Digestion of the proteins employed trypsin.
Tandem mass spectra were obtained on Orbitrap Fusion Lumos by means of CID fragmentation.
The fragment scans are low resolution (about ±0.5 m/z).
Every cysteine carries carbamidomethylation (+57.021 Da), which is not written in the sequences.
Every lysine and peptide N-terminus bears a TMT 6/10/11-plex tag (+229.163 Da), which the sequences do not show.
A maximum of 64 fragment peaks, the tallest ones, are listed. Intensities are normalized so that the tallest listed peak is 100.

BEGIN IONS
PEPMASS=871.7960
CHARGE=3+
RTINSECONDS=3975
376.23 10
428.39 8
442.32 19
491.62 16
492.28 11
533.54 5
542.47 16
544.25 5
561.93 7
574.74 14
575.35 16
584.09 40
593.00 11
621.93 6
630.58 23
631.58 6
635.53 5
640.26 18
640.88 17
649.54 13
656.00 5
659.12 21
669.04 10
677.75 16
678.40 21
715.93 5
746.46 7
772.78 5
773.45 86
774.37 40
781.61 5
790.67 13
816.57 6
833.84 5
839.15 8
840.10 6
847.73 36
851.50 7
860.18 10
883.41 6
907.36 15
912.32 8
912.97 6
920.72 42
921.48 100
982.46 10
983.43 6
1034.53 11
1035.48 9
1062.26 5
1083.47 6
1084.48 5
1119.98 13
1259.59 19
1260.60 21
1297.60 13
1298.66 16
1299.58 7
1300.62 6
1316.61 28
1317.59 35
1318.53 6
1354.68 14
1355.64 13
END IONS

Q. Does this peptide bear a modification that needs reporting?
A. No, there is none to report.

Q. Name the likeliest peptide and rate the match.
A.
1) ESVNSHVTTLGPQNFPANDK (confident)

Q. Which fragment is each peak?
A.
376.23 → y1
773.45 → y5
1034.53 → y7
1259.59 → y9
630.58 → y9^2
1316.61 → y10
659.12 → y10^2
816.57 → y13^2
746.46 → b5
883.41 → b6
442.32 → b6^2
982.46 → b7
1083.47 → b8
542.47 → b8^2
593.00 → b9^2
1297.60 → b10
649.54 → b10^2
1354.68 → b11
677.75 → b11^2
790.67 → b13^2
847.73 → b14^2
920.72 → b15^2
1062.26 → b18^2
1119.98 → b19^2
1298.66 → y10-H2O
669.04 → b11-H2O^2
774.37 → y5 13C
983.43 → b7 13C
1035.48 → y7 13C
1355.64 → b11 13C

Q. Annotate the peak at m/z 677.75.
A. At m/z 677.75 the ion is b11^2, which denotes the first 11 residues (ESVNSHVTTLG), charge 2+.

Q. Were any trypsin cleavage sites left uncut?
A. Missed sites: 0.